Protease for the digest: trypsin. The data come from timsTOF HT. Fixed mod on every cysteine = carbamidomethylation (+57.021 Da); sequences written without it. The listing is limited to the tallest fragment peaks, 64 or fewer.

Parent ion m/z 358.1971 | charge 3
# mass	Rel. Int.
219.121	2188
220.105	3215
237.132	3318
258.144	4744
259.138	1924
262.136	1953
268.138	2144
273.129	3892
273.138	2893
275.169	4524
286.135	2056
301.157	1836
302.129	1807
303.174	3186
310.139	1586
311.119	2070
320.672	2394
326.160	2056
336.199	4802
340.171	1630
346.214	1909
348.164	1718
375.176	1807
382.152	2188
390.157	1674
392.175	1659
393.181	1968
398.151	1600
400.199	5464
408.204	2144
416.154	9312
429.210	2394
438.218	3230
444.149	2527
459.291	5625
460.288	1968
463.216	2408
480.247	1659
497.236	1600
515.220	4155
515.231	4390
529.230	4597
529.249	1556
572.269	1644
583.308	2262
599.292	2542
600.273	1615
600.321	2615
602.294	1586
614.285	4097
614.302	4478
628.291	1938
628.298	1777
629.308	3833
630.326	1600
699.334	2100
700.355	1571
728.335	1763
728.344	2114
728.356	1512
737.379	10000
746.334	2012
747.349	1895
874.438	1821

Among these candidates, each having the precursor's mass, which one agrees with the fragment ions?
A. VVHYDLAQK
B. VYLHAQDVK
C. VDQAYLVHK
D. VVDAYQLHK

Choice A (VVHYDLAQK). For the b and y ions, the match counts are 7 for A, 0 for B, 0 for C and 1 for D.

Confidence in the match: very high, 98%
What each peak is: 275.17 (y2), 346.21 (y3), 459.29 (y4), 737.38 (y6), 874.44 (y7), 336.20 (b3), 614.29 (b5), 258.14 (y2-NH3), 429.21 (y7-NH3++), 400.20 (internal VHY), 416.15 (internal HYD), 463.22 (internal YDLA), 515.22 (internal VHYD)